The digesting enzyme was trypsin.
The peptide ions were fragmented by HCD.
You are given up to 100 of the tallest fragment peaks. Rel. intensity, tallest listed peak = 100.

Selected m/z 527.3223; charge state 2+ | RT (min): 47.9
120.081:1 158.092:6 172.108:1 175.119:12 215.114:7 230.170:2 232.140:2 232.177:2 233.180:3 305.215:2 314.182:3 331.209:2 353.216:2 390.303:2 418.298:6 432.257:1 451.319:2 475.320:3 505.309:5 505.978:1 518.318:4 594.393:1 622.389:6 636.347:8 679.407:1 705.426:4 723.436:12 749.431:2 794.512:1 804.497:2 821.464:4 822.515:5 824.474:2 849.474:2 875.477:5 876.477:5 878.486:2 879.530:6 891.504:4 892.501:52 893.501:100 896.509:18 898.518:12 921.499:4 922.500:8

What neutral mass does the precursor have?
1052.630 Da, which is the difference m/z − 1.00728 multiplied by 2.

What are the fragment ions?
175.119,y1
232.140,y2
331.209,y3
432.257,y4
636.347,y6
418.298,b1
475.320,b2
622.389,b3
723.436,b4
879.530,b6
158.092,y1-NH3
215.114,y2-NH3
314.182,y3-NH3
705.426,b4-H2O
804.497,b5-H2O
390.303,a1
594.393,a3
518.318,prec-H2O 2+
120.081,F immonium
305.215,whole tag

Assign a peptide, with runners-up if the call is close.
(tmtpro)-LGFTVGR (99%)

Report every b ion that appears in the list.
b1, b2, b3, b4 and b6.

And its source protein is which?
Proteasome adapter and scaffold protein ECM29 (Ecpas, Q6PDI5), residues 751 to 757.

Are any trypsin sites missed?
No missed cleavages.

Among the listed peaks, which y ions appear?
y1, y2, y3, y4 and y6.